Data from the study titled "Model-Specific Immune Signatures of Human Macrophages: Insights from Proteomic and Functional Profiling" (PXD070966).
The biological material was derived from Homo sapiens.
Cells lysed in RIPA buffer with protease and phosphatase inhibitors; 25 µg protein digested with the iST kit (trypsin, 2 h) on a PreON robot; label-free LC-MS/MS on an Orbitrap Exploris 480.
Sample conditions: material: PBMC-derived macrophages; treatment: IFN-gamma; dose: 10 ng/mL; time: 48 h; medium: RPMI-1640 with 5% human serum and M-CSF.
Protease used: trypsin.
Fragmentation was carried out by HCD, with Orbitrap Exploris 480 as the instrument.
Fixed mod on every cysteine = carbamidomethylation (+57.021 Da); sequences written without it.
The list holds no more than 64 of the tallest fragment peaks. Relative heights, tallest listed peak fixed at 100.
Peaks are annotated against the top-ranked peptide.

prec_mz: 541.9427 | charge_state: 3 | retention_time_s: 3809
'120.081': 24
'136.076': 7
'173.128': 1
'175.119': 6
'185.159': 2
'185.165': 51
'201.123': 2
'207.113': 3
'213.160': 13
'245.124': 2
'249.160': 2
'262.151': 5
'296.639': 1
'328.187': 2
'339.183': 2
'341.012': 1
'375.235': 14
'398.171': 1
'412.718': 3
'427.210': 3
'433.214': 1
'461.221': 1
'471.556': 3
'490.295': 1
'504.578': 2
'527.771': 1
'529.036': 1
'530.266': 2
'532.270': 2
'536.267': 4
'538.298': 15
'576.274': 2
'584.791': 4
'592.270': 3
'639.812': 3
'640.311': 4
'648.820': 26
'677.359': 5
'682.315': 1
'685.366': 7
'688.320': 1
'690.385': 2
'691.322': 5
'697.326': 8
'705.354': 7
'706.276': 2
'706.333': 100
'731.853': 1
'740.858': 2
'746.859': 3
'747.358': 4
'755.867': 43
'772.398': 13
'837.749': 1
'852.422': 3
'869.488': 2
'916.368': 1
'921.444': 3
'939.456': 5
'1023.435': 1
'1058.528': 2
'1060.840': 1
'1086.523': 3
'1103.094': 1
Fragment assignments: none
Potential peptides: no peptide assigned
Measured neutral mass: 1622.806 Da